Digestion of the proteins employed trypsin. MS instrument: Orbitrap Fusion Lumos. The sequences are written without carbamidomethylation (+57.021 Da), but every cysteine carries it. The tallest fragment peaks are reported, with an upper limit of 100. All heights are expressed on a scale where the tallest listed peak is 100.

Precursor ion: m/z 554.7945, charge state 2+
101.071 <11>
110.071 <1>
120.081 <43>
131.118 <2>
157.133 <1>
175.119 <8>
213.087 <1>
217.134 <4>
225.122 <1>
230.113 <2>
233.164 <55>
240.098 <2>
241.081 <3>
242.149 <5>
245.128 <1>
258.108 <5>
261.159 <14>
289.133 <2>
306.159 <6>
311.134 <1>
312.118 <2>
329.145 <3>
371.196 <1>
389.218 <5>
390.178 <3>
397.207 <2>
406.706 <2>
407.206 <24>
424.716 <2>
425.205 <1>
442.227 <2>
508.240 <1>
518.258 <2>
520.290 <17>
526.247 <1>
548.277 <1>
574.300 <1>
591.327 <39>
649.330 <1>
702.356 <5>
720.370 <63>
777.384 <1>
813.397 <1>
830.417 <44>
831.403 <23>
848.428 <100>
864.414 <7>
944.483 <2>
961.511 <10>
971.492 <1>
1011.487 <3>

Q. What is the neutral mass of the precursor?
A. With 1.00728 as the proton mass, (m/z − 1.00728) × 2 = 1107.574 Da.

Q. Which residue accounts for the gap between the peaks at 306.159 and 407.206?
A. It works out to 101.047, which fits threonine (T) (residue mass 101.048).

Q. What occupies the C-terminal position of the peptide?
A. Arginine (R)

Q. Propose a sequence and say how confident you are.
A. FLQEALTMR (confidence 99%)

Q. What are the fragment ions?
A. {"101.07": "immonium Q", "120.08": "immonium F", "175.12": "y1", "230.11": "internal QE-CO", "233.16": "a2", "240.10": "internal QE-H2O", "242.15": "internal LQ", "258.11": "internal QE", "261.16": "b2", "289.13": "y2-NH3", "306.16": "y2", "311.13": "internal QEA-H2O", "329.15": "internal QEA", "389.22": "b3", "390.18": "y3-NH3", "407.21": "y3", "424.72": "y7^2", "442.23": "internal LQEA", "518.26": "b4", "520.29": "y4", "574.30": "y5-NH3", "591.33": "y5", "702.36": "y6-H2O", "720.37": "y6", "830.42": "y7-H2O", "831.40": "y7-NH3", "848.43": "y7", "944.48": "y8-NH3", "961.51": "y8"}

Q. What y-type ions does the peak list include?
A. y1, y2, y3, y4, y5, y6, y7 and y8.

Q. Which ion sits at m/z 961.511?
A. You are looking at y8 at m/z 961.511, which corresponds to the last 8 residues (LQEALTMR), charge 1+.

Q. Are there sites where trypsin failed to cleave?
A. No.

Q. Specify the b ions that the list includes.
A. b2, b3 and b4.